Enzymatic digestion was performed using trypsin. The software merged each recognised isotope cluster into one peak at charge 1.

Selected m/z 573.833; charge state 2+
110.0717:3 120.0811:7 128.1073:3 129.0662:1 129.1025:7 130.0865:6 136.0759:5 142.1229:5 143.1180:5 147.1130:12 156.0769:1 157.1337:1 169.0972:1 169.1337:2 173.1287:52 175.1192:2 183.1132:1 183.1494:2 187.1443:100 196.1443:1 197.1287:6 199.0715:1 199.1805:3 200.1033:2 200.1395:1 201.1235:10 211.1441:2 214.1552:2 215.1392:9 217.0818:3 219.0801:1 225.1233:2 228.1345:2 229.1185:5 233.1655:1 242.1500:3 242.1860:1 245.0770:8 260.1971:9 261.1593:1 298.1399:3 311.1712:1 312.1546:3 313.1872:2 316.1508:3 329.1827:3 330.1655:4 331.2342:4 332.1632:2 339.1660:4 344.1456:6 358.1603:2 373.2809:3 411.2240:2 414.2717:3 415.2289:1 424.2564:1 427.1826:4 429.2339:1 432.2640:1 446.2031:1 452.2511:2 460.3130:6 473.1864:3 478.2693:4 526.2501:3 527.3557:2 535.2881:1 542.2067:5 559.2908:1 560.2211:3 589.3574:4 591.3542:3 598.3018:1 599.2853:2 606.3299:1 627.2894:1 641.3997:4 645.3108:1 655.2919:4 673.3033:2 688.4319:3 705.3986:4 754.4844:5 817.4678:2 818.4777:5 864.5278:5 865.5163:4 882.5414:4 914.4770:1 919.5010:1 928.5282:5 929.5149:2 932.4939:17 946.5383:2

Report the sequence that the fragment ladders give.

The neutral mass calculated from the precursor m/z 573.833 and charge 2+ is 1145.651 Da.

In the y series, reading runs from the C-terminus and begins at water plus a proton (19.018):
y1 147.1130: +128.0952 = K
y2 260.1971: +113.0841 = L/I
y3 331.2342: +71.0371 = A
y4 478.2693: +147.0351 = M(+15.99)
y5 591.3542: +113.0849 = L/I
y6 705.3986: +114.0444 = N
y7 818.4777: +113.0791 = L/I
y8 946.5383: +128.0606 = Q
Whole peptide (MH+) minus the last y ion: 200.12 = a gap consistent with L/I + S, or T + V

Here is the b series, read from the N-terminus and starting from a proton (1.007):
b2 201.1235: +200.1162 = a gap consistent with L/I + S, or T + V
b3 329.1827: +128.0592 = Q

Result: {200.1162}QLNLM(ox)ALK, incomplete where a mass is shown. L stands for leucine or isoleucine, which have the same mass.

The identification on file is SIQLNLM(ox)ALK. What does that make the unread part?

The gap of 200.1162 is SI, calculated 200.116.
Peptide mass: 1145.648 Da (calculated).

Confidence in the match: very strong, 99%
Identified fragments: 173.1287 a2 | 147.1130 y1 | 201.1235 b2 | 260.1971 y2 | 129.1025 y1-H2O | 130.0865 y1-NH3 | 754.4844 y7-CH4SO | 818.4777 y7 | 705.3986 y6 | 641.3997 y6-CH4SO | 478.2693 y4 | 882.5414 y8-CH4SO | 331.2342 y3 | 329.1827 b3 | 591.3542 y5 | 312.1546 b3-NH3 | 414.2717 y4-CH4SO | 332.1632 internal-LM(ox)A | 946.5383 y8 | 929.5149 y8-NH3 | 527.3557 y5-CH4SO | 311.1712 b3-H2O | 424.2564 b4-H2O | 183.1132 b2-H2O | 242.1860 y2-H2O